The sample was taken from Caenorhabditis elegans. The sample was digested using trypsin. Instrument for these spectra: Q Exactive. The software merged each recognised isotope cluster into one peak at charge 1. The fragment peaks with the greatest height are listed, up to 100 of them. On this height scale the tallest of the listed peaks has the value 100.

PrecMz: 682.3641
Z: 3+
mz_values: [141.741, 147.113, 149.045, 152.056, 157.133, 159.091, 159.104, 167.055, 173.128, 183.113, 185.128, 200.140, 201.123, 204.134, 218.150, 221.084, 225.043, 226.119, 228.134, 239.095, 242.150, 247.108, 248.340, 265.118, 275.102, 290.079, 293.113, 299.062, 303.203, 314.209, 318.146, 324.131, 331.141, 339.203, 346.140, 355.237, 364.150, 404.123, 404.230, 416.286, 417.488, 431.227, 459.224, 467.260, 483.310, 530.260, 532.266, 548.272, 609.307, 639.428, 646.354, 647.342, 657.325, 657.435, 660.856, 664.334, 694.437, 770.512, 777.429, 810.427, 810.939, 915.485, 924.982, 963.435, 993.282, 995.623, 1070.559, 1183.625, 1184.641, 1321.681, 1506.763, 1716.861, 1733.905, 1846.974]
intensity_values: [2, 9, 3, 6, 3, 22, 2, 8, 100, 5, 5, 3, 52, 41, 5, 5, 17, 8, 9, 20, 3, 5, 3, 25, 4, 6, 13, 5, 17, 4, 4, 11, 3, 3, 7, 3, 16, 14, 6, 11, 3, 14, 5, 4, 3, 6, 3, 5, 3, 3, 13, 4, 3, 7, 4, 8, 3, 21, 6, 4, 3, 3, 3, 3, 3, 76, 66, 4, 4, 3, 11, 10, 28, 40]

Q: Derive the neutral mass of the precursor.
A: With 1.00728 as the proton mass, (m/z − 1.00728) × 3 = 2044.070 Da.

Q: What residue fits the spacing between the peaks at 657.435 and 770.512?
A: Peak-to-peak difference 113.077; matches leucine or isoleucine (L/I), residue mass 113.084.

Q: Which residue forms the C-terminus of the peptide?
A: Residue: lysine (K).

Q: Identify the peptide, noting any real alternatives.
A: EYAIAVC(cam)ENPQIQILVGK
Chance of being right: 99%

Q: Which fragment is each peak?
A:
- y1, 147.113
- y2, 204.134
- a2, 265.118
- b2-H2O, 275.102
- b2, 293.113
- y3, 303.203
- internal-AVC(cam), 331.141
- internal-PQI, 339.203
- b3-H2O, 346.140
- internal-IQI, 355.237
- b3, 364.150
- internal-C(cam)EN, 404.123
- y4, 416.286
- b4-H2O, 459.224
- internal-PQIQ, 467.260
- b5-H2O, 530.260
- b5, 548.272
- b6, 647.342
- y6, 657.435
- y7, 770.512
- y9, 995.623

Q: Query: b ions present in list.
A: b2, b3, b5 and b6.

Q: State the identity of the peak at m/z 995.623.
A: It is y9 at m/z 995.623: the last 9 residues (PQIQILVGK), charge 1+.

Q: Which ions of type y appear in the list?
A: y1, y2, y3, y4, y6, y7 and y9.

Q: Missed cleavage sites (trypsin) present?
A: No.